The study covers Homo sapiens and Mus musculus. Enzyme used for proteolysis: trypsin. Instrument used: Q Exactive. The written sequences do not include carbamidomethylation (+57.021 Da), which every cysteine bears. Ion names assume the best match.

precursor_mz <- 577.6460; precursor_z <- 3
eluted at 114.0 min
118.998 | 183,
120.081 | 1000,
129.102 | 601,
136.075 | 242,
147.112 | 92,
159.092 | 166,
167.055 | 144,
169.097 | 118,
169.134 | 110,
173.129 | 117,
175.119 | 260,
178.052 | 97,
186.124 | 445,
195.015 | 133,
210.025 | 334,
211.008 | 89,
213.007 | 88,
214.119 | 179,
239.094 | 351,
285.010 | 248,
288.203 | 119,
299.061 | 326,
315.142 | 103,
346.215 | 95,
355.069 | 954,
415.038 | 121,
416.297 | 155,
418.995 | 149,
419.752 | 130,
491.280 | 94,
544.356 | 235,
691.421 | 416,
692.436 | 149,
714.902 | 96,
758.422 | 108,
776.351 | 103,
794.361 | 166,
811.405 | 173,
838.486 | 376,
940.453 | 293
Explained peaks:
y1+	175.119
y2+	288.203
y3+	416.297
y4+	544.356
y5+	691.421
y5++	346.215
y6+	838.486
y6++	419.752
y12++	758.422
b8+	794.361
b5-H2O++	214.119
b8-H2O+	776.351
imm(F)	120.081
Candidates, best first: {"GSATKDFSVFFQKIR": 0.99}
Chemical formula: C80H123N21O22; Calculated mass: 1729.9152 Da; Error: +0.6 ppm; Protein match: Mitochondrial proton/calcium exchanger protein (LETM1, O95202); Position in protein: 280-294; Protein's organism: Homo sapiens; Observed mass: 1729.916 Da; Order not fixed by the main ion series: G1-A3, T4-S8